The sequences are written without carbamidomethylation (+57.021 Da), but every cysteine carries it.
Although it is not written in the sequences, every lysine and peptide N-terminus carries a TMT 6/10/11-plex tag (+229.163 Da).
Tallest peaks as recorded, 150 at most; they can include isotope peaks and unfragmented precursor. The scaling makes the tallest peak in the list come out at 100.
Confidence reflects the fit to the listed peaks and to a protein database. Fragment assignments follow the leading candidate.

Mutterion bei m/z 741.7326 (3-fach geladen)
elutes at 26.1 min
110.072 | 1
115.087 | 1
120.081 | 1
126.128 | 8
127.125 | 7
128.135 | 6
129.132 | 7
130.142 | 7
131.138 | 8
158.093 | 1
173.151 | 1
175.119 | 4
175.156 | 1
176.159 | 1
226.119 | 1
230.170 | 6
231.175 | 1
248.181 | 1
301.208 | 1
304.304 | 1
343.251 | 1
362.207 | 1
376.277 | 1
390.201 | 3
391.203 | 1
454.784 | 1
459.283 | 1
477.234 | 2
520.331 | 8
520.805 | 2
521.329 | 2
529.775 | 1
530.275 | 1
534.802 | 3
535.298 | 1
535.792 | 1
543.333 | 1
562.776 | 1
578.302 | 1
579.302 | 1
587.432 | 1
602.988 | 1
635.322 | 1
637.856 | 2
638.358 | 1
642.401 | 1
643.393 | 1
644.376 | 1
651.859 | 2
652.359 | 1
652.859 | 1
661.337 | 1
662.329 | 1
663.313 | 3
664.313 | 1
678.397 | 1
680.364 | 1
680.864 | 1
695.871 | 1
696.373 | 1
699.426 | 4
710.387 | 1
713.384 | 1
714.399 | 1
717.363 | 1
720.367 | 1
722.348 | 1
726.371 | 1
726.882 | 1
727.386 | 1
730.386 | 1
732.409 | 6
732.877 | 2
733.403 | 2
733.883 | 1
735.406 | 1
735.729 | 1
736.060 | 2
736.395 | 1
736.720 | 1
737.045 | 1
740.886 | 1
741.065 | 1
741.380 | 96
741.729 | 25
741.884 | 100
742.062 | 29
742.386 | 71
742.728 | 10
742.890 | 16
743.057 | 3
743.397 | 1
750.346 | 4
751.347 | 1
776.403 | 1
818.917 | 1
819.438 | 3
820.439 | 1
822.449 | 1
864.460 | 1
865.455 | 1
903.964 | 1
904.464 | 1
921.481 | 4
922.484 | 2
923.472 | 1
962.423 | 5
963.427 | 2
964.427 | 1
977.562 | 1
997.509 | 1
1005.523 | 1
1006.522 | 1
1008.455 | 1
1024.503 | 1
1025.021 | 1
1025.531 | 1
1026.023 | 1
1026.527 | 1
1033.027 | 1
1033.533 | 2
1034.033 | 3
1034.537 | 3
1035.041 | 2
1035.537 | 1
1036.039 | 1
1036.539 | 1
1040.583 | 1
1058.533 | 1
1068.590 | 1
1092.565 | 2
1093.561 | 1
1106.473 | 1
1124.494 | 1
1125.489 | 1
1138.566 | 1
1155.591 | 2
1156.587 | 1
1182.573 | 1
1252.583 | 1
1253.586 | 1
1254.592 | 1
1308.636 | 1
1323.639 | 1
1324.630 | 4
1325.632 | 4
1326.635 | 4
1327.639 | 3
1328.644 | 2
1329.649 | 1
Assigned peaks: 175.119 -> y1 | 644.376 -> y6 | 864.460 -> y8 | 921.481 -> y9 | 1058.533 -> y10 | 529.775 -> y10(2+) | 1155.591 -> y11 | 578.302 -> y11(2+) | 587.432 -> b1 | 454.784 -> b4(2+) | 1068.590 -> b5 | 534.802 -> b5(2+) | 651.859 -> b7(2+) | 680.364 -> b8(2+) | 818.917 -> b11(2+) | 903.964 -> b13(2+) | 1025.021 -> b15(2+) | 158.093 -> y1-17 | 1138.566 -> y11-17 | 735.729 -> prec-18(3+) | 736.060 -> prec-17(3+) | 741.729 -> prec(3+) | 110.072 -> Imm-H | 230.170 -> cleaved tag | 126.128 -> reporter | 127.125 -> reporter | 128.135 -> reporter | 129.132 -> reporter | 130.142 -> reporter | 131.138 -> reporter | 231.175 -> cleaved tag iso1 | 530.275 -> y10(2+) iso1 | 535.298 -> b5(2+) iso1 | 652.359 -> b7(2+) iso1 | 652.859 -> b7(2+) iso2 | 680.864 -> b8(2+) iso1 | 736.395 -> prec-17(3+) iso1 | 742.062 -> prec(3+) iso1 | 904.464 -> b13(2+) iso1 | 922.484 -> y9 iso1 | 1025.531 -> b15(2+) iso1 | 1156.587 -> y11 iso1
Rank 1: KYGTCPHGGYGLGLER, 99%
PTMs: only the fixed ones
Molecular formula: C93[13C]8H157N25[15N]2O27S
Monoisotopic mass: 2222.1672 Da
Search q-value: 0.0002
Probably co-isolated: CSWSPDGSK (2+), giving 376.277 -> y1 | 477.234 -> b2 | 520.331 -> y3 | 663.313 -> b3 | 732.409 -> y5 | 750.346 -> b4 | 819.438 -> y6 | 962.423 -> b6 | 1005.523 -> y7 | 1106.473 -> b8

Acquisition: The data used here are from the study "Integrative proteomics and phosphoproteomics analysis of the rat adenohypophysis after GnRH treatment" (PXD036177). Material from Rattus norvegicus was analysed. The sample: material: adenohypophysis; multiplexed conditions: negative control and GnRH (gonadorelin) treated. Enzymatic digestion was performed using trypsin. The spectra come from Q Exactive HF, and fragmentation was by HCD.